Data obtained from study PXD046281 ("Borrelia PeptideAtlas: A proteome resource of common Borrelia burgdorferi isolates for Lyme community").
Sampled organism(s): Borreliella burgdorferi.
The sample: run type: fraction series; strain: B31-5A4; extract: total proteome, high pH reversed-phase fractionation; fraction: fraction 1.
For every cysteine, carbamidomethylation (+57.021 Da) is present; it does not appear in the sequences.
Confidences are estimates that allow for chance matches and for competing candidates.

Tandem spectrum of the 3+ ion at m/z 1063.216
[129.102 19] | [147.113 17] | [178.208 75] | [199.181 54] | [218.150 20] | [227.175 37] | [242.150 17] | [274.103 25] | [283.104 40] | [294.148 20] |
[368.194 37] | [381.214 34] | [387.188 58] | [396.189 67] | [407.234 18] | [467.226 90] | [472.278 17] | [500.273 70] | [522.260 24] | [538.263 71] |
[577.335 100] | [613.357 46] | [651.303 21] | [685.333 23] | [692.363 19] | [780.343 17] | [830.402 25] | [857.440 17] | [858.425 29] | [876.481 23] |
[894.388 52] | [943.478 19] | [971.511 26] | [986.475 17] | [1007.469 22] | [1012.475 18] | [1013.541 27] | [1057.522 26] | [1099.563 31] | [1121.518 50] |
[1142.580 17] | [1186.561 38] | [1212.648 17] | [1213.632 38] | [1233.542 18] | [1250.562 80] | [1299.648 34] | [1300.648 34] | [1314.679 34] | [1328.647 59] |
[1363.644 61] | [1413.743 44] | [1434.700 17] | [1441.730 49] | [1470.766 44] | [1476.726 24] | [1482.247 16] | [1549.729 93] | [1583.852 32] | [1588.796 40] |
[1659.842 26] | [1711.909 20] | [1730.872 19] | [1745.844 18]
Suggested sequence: IISDAILESDKEVGIQIIENLNEEDLM(ox)K
Estimated probability: 99%
Formula: C137H231N33O51S; Cleavages seen: 19 of 27; Precursor neutral mass: 3186.626 Da
Annotation: 1250.562 -> y10 | 500.273 -> b5 | 1363.644 -> y11 | 387.188 -> internal ISDA | 199.181 -> a2 | 894.388 -> y7 | 1121.518 -> y9 | 613.357 -> b6 | 1413.743 -> b13 | 1470.766 -> b14 | 1186.561 -> y10-CH4SO | 227.175 -> b2 | 1314.679 -> b12 | 1300.648 -> y11-CH4SO M+1 | 1299.648 -> y11-CH4SO | 1583.852 -> b15 | 1057.522 -> y9-CH4SO | 274.103 -> internal SDA | 522.260 -> y4 | 1476.726 -> y12 | 1007.469 -> y8 | 651.303 -> y5 | 1711.909 -> b16 | 294.148 -> y2 | 943.478 -> y8-CH4SO | 129.102 -> y1-H2O | 1233.542 -> y10-NH3 | 407.234 -> y3 | 147.113 -> y1 | 472.278 -> a5 | 780.343 -> y6